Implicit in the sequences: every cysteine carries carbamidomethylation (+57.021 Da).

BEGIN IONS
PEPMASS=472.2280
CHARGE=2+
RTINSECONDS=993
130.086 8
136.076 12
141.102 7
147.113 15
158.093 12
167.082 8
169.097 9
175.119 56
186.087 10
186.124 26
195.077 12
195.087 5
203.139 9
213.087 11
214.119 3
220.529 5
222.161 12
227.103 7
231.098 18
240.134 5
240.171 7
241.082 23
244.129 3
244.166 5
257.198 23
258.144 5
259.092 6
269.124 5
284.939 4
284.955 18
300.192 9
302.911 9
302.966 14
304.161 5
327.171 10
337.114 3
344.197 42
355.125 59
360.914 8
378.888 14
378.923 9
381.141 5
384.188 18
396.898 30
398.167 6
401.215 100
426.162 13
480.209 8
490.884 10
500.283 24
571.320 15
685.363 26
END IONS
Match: EENAVPER, very strong
Modifications: none; Formula: C38H62N12O16; Intensity explained: 50%; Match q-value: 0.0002
Labelled peaks:
- y3, 401.215
- b3-18, 355.125
- y1, 175.119
- y6, 685.363
- y4, 500.283
- b2-18, 241.082
- a2, 231.098
- y3-17, 384.188
- y5, 571.320
- b4-18, 426.162
- y1-17, 158.093
- internal NA, 186.087
- internal PE, 227.103
- b2, 259.092
- y2, 304.161

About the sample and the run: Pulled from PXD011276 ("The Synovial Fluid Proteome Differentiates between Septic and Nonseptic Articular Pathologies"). This one is from Equus caballus. Experimental condition: material: synovial fluid; health: osteochondrosis; extract: ProteoMiner low-abundance protein enrichment, on-bead tryptic digest. Protease: trypsin. Spectra were acquired on Q Exactive.